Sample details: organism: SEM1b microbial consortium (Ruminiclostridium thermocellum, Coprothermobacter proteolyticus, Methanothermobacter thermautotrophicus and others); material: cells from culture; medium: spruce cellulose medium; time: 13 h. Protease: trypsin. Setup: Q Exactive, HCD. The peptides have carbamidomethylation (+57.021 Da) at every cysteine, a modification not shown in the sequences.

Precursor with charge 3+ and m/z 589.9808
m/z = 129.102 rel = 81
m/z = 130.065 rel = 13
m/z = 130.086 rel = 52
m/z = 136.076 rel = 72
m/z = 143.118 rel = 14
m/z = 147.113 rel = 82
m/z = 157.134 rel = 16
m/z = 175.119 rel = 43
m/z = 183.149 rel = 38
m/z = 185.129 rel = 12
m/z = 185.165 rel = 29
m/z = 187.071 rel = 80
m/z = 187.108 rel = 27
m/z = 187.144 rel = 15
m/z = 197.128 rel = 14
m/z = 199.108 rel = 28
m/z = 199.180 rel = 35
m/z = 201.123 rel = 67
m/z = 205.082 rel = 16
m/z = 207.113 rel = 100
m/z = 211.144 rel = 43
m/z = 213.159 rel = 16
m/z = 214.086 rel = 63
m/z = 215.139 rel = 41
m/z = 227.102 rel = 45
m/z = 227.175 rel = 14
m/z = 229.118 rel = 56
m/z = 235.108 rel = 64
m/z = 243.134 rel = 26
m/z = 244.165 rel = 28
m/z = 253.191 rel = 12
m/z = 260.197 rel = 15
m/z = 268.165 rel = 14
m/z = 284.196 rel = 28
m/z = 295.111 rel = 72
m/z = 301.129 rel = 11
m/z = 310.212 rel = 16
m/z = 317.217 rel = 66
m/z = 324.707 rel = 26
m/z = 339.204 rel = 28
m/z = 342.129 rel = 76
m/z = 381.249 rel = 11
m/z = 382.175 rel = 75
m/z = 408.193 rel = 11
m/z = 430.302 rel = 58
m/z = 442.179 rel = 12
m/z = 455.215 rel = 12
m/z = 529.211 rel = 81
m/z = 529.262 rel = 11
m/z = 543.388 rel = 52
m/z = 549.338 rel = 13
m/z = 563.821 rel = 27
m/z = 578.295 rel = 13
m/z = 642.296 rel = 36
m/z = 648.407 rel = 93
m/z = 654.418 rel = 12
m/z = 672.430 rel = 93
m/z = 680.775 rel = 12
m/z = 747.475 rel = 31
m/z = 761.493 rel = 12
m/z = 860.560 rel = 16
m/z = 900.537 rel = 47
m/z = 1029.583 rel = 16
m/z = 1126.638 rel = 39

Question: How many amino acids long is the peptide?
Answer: It contains 15 residues.

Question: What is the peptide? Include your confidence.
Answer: SFFM[+15.9949]IPEDIELLGLK
Certainty: 99%

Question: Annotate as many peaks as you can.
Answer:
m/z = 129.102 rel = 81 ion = y1-H2O
m/z = 130.065 rel = 13 ion = ?
m/z = 130.086 rel = 52 ion = y1-NH3
m/z = 136.076 rel = 72 ion = ?
m/z = 143.118 rel = 14 ion = ?
m/z = 147.113 rel = 82 ion = y1
m/z = 157.134 rel = 16 ion = ?
m/z = 175.119 rel = 43 ion = ?
m/z = 183.149 rel = 38 ion = ?
m/z = 185.129 rel = 12 ion = ?
m/z = 185.165 rel = 29 ion = ?
m/z = 187.071 rel = 80 ion = ?
m/z = 187.108 rel = 27 ion = ?
m/z = 187.144 rel = 15 ion = ?
m/z = 197.128 rel = 14 ion = ?
m/z = 199.108 rel = 28 ion = ?
m/z = 199.180 rel = 35 ion = ?
m/z = 201.123 rel = 67 ion = ?
m/z = 205.082 rel = 16 ion = ?
m/z = 207.113 rel = 100 ion = a2
m/z = 211.144 rel = 43 ion = ?
m/z = 213.159 rel = 16 ion = ?
m/z = 214.086 rel = 63 ion = ?
m/z = 215.139 rel = 41 ion = ?
m/z = 227.102 rel = 45 ion = ?
m/z = 227.175 rel = 14 ion = ?
m/z = 229.118 rel = 56 ion = ?
m/z = 235.108 rel = 64 ion = b2
m/z = 243.134 rel = 26 ion = ?
m/z = 244.165 rel = 28 ion = ?
m/z = 253.191 rel = 12 ion = ?
m/z = 260.197 rel = 15 ion = y2
m/z = 268.165 rel = 14 ion = ?
m/z = 284.196 rel = 28 ion = internal LLG
m/z = 295.111 rel = 72 ion = ?
m/z = 301.129 rel = 11 ion = ?
m/z = 310.212 rel = 16 ion = ?
m/z = 317.217 rel = 66 ion = y3
m/z = 324.707 rel = 26 ion = ?
m/z = 339.204 rel = 28 ion = ?
m/z = 342.129 rel = 76 ion = internal PED
m/z = 381.249 rel = 11 ion = ?
m/z = 382.175 rel = 75 ion = b3
m/z = 408.193 rel = 11 ion = internal FM[+15.9949]I
m/z = 430.302 rel = 58 ion = y4
m/z = 442.179 rel = 12 ion = internal FFM[+15.9949]
m/z = 455.215 rel = 12 ion = internal IPED
m/z = 529.211 rel = 81 ion = b4
m/z = 529.262 rel = 11 ion = ?
m/z = 543.388 rel = 52 ion = y5
m/z = 549.338 rel = 13 ion = ?
m/z = 563.821 rel = 27 ion = y10++
m/z = 578.295 rel = 13 ion = b5-CH4SO
m/z = 642.296 rel = 36 ion = b5
m/z = 648.407 rel = 93 ion = ?
m/z = 654.418 rel = 12 ion = y6-H2O
m/z = 672.430 rel = 93 ion = y6
m/z = 680.775 rel = 12 ion = ?
m/z = 747.475 rel = 31 ion = ?
m/z = 761.493 rel = 12 ion = ?
m/z = 860.560 rel = 16 ion = ?
m/z = 900.537 rel = 47 ion = y8
m/z = 1029.583 rel = 16 ion = y9
m/z = 1126.638 rel = 39 ion = y10

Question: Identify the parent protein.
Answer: MurF, putative (COPRO5265_0672, B5Y8C3, Coprothermobacter proteolyticus), residues 407 to 421.

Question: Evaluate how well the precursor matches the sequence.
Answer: Theoretical m/z = 589.9794, thus error = +2.3 ppm.

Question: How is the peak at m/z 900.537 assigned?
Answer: For m/z 900.537, the assignment is y8: the last 8 residues (DIELLGLK), charge 1+.

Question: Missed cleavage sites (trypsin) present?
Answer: The peptide contains none.